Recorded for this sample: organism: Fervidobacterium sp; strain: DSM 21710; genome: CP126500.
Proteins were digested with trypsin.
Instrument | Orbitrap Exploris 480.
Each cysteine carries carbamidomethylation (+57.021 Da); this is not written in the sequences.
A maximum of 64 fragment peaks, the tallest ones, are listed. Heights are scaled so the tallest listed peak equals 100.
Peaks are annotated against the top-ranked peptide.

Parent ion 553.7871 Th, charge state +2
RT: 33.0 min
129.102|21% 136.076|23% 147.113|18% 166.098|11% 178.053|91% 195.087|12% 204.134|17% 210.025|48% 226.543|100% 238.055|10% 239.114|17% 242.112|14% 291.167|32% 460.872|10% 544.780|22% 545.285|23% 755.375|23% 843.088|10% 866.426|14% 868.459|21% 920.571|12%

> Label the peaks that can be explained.
y1-H2O = 129.102, Y immonium = 136.076, y1 = 147.113, y2 = 204.134, b2 = 239.114, y3 = 291.167, precursor-H2O(2+) = 544.780, precursor-H2O(2+) isotope = 545.285, y7 = 755.375, y8 = 868.459

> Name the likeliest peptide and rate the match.
* HTIGMYLSGK, almost certain